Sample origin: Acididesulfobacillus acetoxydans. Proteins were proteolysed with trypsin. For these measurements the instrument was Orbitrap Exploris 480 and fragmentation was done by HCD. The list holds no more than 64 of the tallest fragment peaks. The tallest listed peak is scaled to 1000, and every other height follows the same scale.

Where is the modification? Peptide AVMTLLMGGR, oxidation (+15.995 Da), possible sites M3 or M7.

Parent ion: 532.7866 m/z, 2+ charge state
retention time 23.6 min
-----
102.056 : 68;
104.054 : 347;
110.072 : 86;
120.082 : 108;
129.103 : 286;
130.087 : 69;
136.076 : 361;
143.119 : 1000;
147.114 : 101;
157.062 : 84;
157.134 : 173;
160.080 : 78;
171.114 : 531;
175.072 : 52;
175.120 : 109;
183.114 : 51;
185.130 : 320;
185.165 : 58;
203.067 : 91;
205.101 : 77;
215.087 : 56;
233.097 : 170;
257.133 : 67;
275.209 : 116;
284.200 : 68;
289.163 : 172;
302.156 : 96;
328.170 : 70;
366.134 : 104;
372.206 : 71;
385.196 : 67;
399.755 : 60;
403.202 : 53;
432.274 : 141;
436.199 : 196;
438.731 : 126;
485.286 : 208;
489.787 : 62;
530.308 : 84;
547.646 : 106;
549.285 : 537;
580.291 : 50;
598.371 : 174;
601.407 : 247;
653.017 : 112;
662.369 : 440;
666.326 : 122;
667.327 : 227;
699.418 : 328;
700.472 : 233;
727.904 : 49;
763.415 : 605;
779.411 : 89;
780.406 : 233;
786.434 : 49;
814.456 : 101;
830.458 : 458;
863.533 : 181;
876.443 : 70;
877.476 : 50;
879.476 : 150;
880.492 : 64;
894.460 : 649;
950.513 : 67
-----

The modification resides on M7; written in full, AVMTLLM[+15.9949]GGR. When tested against y5 at 549.285, y6 at 662.369 and y7 at 763.415, the placement at M7 holds and the placement at M3 does not.

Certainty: almost certain
Marked peaks:
143.119: a2
894.460: y8
763.415: y7
549.285: y5
171.114: b2
830.458: y8-CH4SO
662.369: y6
104.054: immonium M
699.418: y7-CH4SO
485.286: y5-CH4SO
436.199: y4
598.371: y6-CH4SO
289.163: y3
233.097: internal MT
438.731: y8-H2O²⁺
175.120: y1
302.156: b3
205.101: internal MT-CO
876.443: y8-H2O
385.196: b4-H2O
215.087: internal MT-H2O
403.202: b4